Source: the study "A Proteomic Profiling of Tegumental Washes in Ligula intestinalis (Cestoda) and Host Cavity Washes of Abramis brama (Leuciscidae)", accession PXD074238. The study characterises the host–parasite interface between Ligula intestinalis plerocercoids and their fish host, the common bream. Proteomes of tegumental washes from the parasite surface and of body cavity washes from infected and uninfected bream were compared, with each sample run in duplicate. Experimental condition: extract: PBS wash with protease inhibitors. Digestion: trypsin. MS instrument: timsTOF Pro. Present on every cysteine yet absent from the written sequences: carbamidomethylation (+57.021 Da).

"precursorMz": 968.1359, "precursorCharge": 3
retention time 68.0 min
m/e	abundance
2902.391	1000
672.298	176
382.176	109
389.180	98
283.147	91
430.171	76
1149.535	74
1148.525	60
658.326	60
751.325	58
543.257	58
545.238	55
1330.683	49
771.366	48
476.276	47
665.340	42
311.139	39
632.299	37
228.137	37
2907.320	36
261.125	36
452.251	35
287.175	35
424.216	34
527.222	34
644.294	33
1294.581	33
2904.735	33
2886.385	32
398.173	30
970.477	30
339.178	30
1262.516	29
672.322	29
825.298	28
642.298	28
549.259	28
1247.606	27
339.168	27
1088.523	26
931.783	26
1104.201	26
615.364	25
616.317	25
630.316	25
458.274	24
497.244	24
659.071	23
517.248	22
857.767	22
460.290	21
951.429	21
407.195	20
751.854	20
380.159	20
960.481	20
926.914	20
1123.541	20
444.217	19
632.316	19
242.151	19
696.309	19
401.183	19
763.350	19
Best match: (+27.99)-AFAGILKDEDVAAALKDCAAADSFNYK
How sure: 35%
Peak annotations: prec at 2902.391; y5 at 658.326; b13²⁺ at 665.340; y3 at 424.216; b10 at 1088.523; y3-NH3 at 407.195; y13²⁺ at 751.854